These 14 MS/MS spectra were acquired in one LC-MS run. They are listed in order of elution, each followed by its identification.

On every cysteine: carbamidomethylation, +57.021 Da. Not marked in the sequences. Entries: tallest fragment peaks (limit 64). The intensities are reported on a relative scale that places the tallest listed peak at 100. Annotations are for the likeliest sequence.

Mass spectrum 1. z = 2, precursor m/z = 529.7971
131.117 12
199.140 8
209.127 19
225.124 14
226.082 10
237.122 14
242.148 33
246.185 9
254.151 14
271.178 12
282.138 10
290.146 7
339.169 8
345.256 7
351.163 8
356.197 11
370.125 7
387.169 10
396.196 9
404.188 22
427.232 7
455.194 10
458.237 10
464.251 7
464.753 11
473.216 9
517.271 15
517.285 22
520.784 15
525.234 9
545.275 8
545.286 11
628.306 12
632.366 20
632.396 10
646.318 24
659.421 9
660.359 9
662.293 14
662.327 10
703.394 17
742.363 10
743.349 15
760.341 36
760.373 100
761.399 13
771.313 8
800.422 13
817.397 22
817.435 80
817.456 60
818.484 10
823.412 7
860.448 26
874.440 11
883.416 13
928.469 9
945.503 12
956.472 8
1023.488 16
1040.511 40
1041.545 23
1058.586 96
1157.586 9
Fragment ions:
246.185 → y2
345.256 → y3
632.366 → y6
703.394 → y7
817.435 → y8
945.503 → y9
242.148 → b2
356.197 → b3
427.232 → b4
800.422 → y8-NH3
928.469 → y9-NH3
464.251 → y9-H2O²⁺
225.124 → b2-NH3
339.169 → b3-NH3
520.784 → p-H2O²⁺
1058.586 → p
What it could be: {"IQNAGTEVVK": "99%"}
Backbone bonds with an ion: 6 of 9
Stretches of unproven order: G5-E7, V9-K10

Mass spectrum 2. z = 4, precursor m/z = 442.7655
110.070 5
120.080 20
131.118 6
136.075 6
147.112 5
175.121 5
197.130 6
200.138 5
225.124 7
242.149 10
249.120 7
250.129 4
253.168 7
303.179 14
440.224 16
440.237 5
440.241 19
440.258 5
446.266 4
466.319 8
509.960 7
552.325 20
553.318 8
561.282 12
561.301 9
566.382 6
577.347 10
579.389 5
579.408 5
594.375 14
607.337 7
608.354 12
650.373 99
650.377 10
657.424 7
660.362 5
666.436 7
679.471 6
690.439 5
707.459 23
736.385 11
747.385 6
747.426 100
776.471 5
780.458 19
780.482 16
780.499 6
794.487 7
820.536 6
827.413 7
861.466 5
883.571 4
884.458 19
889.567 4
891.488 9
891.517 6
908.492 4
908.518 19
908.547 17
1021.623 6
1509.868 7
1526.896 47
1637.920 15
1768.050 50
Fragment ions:
175.121 → y1
303.179 → y3
440.237 → y4
553.318 → y5
650.373 → y6
747.426 → y7
861.466 → y8
1526.896 → y14
552.325 → y15³⁺
242.149 → b2
707.459 → b6
820.536 → b7
1021.623 → b9
608.354 → b11²⁺
1509.868 → y14-NH3
1637.920 → y15-NH3
225.124 → b2-NH3
690.439 → b6-NH3
889.567 → b8-H2O
197.130 → int. PV
110.070 → Imm-H
What it could be: {"IQIRPVISNPPIHGAR": "99%"}
Backbone bonds with an ion: 11 of 15
Stretches of unproven order: I3-V6, G14-A15

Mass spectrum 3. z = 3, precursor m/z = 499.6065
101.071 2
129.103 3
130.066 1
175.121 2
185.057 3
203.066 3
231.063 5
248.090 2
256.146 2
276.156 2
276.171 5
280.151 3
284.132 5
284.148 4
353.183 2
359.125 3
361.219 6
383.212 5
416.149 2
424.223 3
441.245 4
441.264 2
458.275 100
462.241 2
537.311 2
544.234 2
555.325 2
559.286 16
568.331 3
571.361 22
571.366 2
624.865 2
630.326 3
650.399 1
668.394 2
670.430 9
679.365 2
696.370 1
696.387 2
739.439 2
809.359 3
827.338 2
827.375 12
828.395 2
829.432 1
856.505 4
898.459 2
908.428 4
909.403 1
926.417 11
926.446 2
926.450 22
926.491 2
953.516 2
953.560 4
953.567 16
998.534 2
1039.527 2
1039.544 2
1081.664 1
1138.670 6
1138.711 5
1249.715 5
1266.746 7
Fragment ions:
175.121 → y1
361.219 → y3
458.275 → y4
571.361 → y5
670.430 → y6
856.505 → y7
953.560 → y8
1081.664 → y9
1138.670 → y10
1266.746 → y11
231.063 → b2
359.125 → b3
416.149 → b4
544.234 → b5
827.375 → b7
926.446 → b8
1039.527 → b9
441.245 → y4-NH3
1249.715 → y11-NH3
624.865 → y11-H2O²⁺
809.359 → b7-H2O
908.428 → b8-H2O
909.403 → b8-NH3
203.066 → a2
383.212 → int. PWV
101.071 → Imm-Q
What it could be: {"DDQGKPWVLPSVR": "99%"}
Backbone bonds with an ion: 10 of 12
Stretches of unproven order: S11-V12

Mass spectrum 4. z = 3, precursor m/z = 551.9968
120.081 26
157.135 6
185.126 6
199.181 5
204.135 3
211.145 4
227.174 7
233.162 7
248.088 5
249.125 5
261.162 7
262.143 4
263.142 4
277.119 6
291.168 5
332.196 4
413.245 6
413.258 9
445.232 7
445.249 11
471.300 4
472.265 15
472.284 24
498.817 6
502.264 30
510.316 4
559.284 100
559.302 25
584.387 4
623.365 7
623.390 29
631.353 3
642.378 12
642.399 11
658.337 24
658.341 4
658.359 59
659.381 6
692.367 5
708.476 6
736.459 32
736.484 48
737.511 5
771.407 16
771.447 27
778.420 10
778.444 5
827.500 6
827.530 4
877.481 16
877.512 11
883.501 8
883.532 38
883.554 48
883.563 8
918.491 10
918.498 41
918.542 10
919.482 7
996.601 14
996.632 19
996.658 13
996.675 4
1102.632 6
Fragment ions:
204.135 → y2
291.168 → y3
445.249 → y5
502.264 → y6
559.284 → y7
658.359 → y8
771.447 → y9
918.498 → y10
413.245 → b4
623.390 → b6
736.484 → b7
883.532 → b8
996.632 → b9
498.817 → b9²⁺
708.476 → a7
199.181 → int. II-CO
211.145 → int. PI
227.174 → int. II
261.162 → int. IF
471.300 → int. PIIF
584.387 → int. PIIFI
120.081 → Imm-F
What it could be: {"KANVPIIFIVGGPGSGK": "99%"}
Backbone bonds with an ion: 10 of 16
Stretches of unproven order: K1-V4, P5-I6, P13-G14, G16-K17

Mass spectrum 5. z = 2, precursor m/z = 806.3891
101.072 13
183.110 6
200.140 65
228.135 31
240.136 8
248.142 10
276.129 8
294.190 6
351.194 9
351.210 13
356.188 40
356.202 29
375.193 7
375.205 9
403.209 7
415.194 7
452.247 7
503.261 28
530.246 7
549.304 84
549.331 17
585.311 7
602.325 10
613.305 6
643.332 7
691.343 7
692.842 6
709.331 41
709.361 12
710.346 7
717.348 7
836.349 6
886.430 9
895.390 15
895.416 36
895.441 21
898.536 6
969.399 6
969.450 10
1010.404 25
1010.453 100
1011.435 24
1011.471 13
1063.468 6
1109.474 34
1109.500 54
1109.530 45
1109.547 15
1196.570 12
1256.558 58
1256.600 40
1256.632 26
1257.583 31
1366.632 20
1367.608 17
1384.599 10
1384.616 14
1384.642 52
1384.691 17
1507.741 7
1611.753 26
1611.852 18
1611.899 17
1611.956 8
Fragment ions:
351.210 → y3
452.247 → y4
549.304 → y5
709.331 → y6
895.416 → y7
1010.453 → y8
1109.500 → y9
1256.558 → y10
1384.642 → y11
228.135 → b2
356.188 → b3
503.261 → b4
602.325 → b5
717.348 → b6
1063.468 → b8
1366.632 → y11-H2O
1367.608 → y11-NH3
585.311 → b5-NH3
200.140 → a2
1611.753 → p
375.205 → int. QFV
101.072 → Imm-Q
What it could be: {"NIQFVDWCPTGFK": "99%"}
Backbone bonds with an ion: 9 of 12
Stretches of unproven order: N1-I2, G11-K13

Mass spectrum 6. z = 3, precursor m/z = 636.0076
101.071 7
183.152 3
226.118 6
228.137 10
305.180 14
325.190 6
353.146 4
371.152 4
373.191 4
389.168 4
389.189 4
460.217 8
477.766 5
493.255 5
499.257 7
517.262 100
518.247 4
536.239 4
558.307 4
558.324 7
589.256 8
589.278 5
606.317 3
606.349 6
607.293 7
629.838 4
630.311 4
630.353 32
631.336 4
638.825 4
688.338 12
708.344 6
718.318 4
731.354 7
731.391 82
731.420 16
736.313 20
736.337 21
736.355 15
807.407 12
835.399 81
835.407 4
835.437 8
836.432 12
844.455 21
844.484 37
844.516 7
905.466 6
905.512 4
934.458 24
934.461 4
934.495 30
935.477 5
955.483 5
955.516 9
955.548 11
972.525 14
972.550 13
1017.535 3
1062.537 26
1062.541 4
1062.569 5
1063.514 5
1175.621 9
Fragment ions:
305.180 → y3
517.262 → y5
630.353 → y6
731.391 → y7
844.484 → y8
972.525 → y9
373.191 → b3
607.293 → b5
736.337 → b6
835.399 → b7
934.461 → b8
1062.537 → b9
1175.621 → b10
499.257 → y5-H2O
955.516 → y9-NH3
477.766 → y9-H2O²⁺
518.247 → b4-H2O
589.278 → b5-H2O
718.318 → b6-H2O
708.344 → a6
807.407 → a7
226.118 → int. PQ
228.137 → int. VQ
688.338 → int. PQYAEV
101.071 → Imm-Q
What it could be: {"FPQYAEVVQLTLPDGTK": "99%"}
Backbone bonds with an ion: 10 of 16
Stretches of unproven order: F1-Q3, Y4-A5, P13-D14, G15-K17

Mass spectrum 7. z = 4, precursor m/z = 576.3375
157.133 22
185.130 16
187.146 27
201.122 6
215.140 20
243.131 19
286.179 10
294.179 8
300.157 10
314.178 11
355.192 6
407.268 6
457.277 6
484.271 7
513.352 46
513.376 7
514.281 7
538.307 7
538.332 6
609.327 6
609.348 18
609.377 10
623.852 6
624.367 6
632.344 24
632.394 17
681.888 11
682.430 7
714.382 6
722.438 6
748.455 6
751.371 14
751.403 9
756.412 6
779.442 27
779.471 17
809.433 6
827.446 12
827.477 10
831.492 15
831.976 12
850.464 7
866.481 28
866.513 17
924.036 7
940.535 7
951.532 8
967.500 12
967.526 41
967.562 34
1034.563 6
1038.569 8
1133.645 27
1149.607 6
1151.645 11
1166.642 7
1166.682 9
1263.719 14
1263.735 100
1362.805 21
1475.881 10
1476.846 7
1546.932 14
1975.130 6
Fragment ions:
513.352 → y4
1166.682 → y10
1263.719 → y11
1362.805 → y12
681.888 → y12²⁺
1475.881 → y13
1546.932 → y14
1975.130 → y18
215.140 → b2
756.412 → b7
827.446 → b8
940.535 → b9
1476.846 → b14
623.852 → y11-NH3²⁺
809.433 → b8-H2O
187.146 → a2
300.157 → int. ALD
407.268 → int. IVPP
What it could be: {"TLLEALDAIVPPSRPTDKPLR": "90%"}
Backbone bonds with an ion: 9 of 20
Stretches of unproven order: T1-L2, E4-D7, P12-R14, P15-D17, K18-R21

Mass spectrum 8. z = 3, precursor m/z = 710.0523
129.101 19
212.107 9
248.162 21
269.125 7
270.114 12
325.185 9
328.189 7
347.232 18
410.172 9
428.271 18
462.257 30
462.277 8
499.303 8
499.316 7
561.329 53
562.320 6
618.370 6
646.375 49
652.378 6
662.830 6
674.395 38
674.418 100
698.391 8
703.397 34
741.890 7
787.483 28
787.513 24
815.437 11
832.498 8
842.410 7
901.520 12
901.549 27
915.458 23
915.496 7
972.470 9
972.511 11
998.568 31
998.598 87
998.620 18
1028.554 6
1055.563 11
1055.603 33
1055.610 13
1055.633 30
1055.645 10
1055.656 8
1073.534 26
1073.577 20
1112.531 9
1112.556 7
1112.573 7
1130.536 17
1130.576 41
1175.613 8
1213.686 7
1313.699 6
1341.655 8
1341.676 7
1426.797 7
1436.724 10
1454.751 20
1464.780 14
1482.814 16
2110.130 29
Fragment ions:
248.162 → y2
347.232 → y3
462.257 → y4
561.329 → y5
674.418 → y6
787.483 → y7
901.549 → y8
998.598 → y9
1055.610 → y10
1213.686 → y12
1482.814 → y15
741.890 → y15²⁺
815.437 → y16²⁺
428.271 → b3
499.303 → b4
646.375 → b5
703.397 → b6
915.458 → b8
972.511 → b9
1073.534 → b10
1130.576 → b11
1341.655 → b13
1454.751 → b14
129.101 → y1-H2O
1464.780 → y15-H2O
1112.556 → b11-H2O
662.830 → b13-NH3²⁺
1436.724 → b14-H2O
269.125 → int. GPN
328.189 → int. LVD
What it could be: {"KIWAFGPDGTGPNILVDVTK": "99%"}
Backbone bonds with an ion: 15 of 19
Stretches of unproven order: K1-W3, P7-D8, T19-K20

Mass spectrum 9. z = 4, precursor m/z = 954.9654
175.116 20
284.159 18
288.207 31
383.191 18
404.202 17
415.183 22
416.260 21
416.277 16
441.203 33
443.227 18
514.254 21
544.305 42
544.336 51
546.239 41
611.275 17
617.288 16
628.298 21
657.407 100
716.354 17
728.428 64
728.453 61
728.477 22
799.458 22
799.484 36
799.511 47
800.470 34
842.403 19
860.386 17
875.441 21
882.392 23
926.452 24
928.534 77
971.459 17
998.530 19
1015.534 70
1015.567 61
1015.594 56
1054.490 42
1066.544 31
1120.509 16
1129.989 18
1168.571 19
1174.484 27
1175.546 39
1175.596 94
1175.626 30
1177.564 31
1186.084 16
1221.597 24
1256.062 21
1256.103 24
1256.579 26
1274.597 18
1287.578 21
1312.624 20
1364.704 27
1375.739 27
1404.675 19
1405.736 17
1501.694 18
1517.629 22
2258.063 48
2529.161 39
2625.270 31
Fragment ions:
175.116 → y1
288.207 → y2
416.260 → y3
657.407 → y5
728.453 → y6
799.484 → y7
928.534 → y8
1015.567 → y9
1175.596 → y10
1274.597 → y23²⁺
415.183 → b4
514.254 → b5
628.298 → b6
971.459 → b9
1221.597 → b23²⁺
2529.161 → b24
998.530 → y9-NH3
611.275 → b6-NH3
1066.544 → b10-H2O
1120.509 → b21-H2O²⁺
1177.564 → b22-NH3²⁺
1256.062 → b24-H2O²⁺
1256.579 → b24-NH3²⁺
2625.270 → b25-NH3
1312.624 → b25-H2O²⁺
What it could be: {"LADDVNLETIANECHGYVGADLASLCSEAAIQQIR": "90%"}
Backbone bonds with an ion: 16 of 34
Stretches of unproven order: L1-D4, L7-T9, I10-N12, E13-A23, I31-Q32

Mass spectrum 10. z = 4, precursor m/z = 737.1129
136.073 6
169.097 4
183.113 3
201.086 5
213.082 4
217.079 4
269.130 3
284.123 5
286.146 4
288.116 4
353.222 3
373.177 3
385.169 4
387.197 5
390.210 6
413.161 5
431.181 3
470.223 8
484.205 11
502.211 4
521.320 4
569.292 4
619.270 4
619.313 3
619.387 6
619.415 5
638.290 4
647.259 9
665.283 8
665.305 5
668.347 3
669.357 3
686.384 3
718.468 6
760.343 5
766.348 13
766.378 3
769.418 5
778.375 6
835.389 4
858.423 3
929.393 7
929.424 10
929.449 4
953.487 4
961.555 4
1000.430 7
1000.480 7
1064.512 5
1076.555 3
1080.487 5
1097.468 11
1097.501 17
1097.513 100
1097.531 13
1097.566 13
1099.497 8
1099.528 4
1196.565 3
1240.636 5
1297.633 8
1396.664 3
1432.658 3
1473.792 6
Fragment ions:
390.210 → y3
619.270 → y5
766.348 → y6
929.424 → y7
1000.430 → y8
1097.501 → y9
1196.565 → y10
1297.633 → y11
1396.664 → y12
431.181 → b4
502.211 → b5
665.283 → b6
778.375 → b7
835.389 → b8
286.146 → y2-NH3
373.177 → y3-NH3
1080.487 → y9-NH3
284.123 → b3-H2O
413.161 → b4-H2O
484.205 → b5-H2O
647.259 → b6-H2O
760.343 → b7-H2O
1432.658 → b14-H2O
136.073 → Imm-Y
What it could be: {"ETAEAYLGQTVTDAVVTVPAYFNDSQR": "99%"}
Backbone bonds with an ion: 14 of 26
Stretches of unproven order: E1-E4, Q9-V15, N23-D24, S25-R27

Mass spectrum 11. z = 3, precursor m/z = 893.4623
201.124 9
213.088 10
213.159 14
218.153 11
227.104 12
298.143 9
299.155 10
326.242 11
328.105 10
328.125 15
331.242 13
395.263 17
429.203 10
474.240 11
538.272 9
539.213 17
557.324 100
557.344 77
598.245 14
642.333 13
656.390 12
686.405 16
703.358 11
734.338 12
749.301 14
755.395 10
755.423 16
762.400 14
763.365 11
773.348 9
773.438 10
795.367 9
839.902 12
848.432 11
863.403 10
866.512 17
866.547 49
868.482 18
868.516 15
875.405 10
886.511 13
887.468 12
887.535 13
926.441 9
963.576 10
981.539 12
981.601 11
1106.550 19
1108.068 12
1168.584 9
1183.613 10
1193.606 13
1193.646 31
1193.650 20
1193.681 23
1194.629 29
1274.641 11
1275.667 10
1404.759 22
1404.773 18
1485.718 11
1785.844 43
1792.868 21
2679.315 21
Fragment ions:
218.153 → y2
557.324 → y5
656.390 → y6
866.547 → y8
981.539 → y9
1193.646 → y11
1404.759 → y13
1792.868 → y16
213.159 → b2
326.242 → b3
886.511 → b8
1274.641 → b11
1485.718 → b13
201.124 → y2-NH3
1168.584 → y21-NH3²⁺
395.263 → b4-H2O
755.423 → b7-H2O
868.482 → b8-H2O
887.468 → p-H2O³⁺
What it could be: {"VLLSICSLLCDPNPDDPLVPEIAK": "90%"}
Backbone bonds with an ion: 10 of 23
Stretches of unproven order: V1-L2, S4-L8, L9-D11, P12-N13, P14-D15, P17-L18, P20-I22, A23-K24

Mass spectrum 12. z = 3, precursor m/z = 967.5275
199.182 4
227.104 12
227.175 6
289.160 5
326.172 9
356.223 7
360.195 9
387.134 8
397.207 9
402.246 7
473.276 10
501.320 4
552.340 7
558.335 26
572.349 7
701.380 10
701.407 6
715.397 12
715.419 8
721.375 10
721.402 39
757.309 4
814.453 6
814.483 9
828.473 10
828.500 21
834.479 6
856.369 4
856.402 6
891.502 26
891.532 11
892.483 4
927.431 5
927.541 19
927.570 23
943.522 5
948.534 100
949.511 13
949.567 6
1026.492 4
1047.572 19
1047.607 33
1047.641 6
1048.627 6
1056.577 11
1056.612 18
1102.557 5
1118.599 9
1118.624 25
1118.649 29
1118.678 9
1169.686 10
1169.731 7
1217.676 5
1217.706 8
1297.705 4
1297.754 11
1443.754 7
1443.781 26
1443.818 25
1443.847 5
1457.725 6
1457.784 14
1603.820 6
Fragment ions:
289.160 → y2
402.246 → y3
501.320 → y4
558.335 → y5
721.402 → y6
834.479 → y7
891.502 → y8
948.534 → y9
1047.607 → y10
1118.624 → y11
1217.706 → y12
1443.781 → y14
1603.820 → y15
227.175 → b2
356.223 → b3
552.340 → b5
715.397 → b6
828.500 → b7
927.541 → b8
1056.612 → b9
1169.686 → b10
1297.754 → b11
1457.784 → b12
199.182 → a2
227.104 → int. EP
326.172 → int. EPV
360.195 → int. PVY
387.134 → int. CPE
397.207 → int. PEVA
473.276 → int. PVYL
572.349 → int. PVYLV
What it could be: {"LLEPVYLVEIQCPEVAVGGIYGVLNR": "99%"}
Backbone bonds with an ion: 21 of 25
Stretches of unproven order: P4-V5, P13-E14, N25-R26

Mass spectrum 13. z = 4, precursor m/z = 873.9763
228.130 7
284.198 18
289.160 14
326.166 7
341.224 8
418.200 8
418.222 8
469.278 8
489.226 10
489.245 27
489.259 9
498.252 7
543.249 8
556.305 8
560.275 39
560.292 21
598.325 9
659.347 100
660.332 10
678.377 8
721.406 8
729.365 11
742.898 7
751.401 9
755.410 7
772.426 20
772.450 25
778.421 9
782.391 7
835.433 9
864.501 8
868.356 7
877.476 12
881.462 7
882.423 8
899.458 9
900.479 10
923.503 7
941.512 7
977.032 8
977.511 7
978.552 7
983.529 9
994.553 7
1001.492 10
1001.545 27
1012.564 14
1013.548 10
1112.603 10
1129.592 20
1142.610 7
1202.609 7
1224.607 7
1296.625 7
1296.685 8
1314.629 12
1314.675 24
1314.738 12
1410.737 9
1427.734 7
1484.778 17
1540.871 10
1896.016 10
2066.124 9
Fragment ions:
289.160 → y2
418.200 → y3
489.245 → y4
560.275 → y5
659.347 → y6
772.426 → y7
1001.545 → y9
1129.592 → y10
1314.675 → y12
1427.734 → y13
1540.871 → y14
1896.016 → y17
284.198 → b3
899.458 → b8
1012.564 → b9
1484.778 → b13
2066.124 → b18
543.249 → y5-NH3
755.410 → y7-NH3
983.529 → y9-H2O
556.305 → y10-H2O²⁺
1296.685 → y12-H2O
1410.737 → y13-NH3
881.462 → b8-H2O
882.423 → b8-NH3
994.553 → b9-H2O
1224.607 → b11-H2O
469.278 → int. LQNL
What it could be: {"GLIWNSDLIETLELQNLLINAQQTIVAAENR": "99%"}
Backbone bonds with an ion: 16 of 30
Stretches of unproven order: G1-I3, W4-L8, E10-E13, Q15-L17, N20-A21, Q23-T24, N30-R31

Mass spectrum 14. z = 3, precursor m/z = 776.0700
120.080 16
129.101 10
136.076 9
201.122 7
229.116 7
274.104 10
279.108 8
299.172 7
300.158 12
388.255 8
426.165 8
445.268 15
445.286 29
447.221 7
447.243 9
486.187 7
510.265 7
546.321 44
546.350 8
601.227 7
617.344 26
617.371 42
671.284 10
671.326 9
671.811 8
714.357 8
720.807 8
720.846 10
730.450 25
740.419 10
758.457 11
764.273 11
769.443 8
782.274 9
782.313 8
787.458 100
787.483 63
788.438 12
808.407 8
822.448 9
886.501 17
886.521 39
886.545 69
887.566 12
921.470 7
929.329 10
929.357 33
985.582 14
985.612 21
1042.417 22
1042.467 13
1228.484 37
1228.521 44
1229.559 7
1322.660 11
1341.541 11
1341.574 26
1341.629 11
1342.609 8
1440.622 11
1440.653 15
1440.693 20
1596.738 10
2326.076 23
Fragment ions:
388.255 → y3
546.321 → y5
617.371 → y6
730.450 → y7
787.458 → y8
886.545 → y9
985.612 → y10
274.104 → b3
782.274 → b7
929.357 → b8
1042.417 → b9
1228.484 → b11
1341.574 → b12
1440.653 → b13
1596.738 → b15
129.101 → y1-H2O
769.443 → y8-H2O
486.187 → b5-H2O
764.273 → b7-H2O
201.122 → int. DL-CO
229.116 → int. DL
299.172 → int. GQI
426.165 → int. DYF
447.221 → int. FIAD
120.080 → Imm-F
136.076 → Imm-Y
What it could be: {"SGETEDYFIADLVVGLATGQIK": "99%"}
Backbone bonds with an ion: 12 of 21
Stretches of unproven order: S1-E3, T4-Y7, A10-D11, T18-G19, Q20-K22

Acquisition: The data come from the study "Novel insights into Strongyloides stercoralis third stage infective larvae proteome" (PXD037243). Organism(s): Strongyloides stercoralis. Experimental condition: material: infective third-stage larvae (iL3); time: 3 days agar plate culture; extract: RapiGest SF in TEAB lysate, tryptic digest. Enzyme used for proteolysis: trypsin. Run on TripleTOF 5600.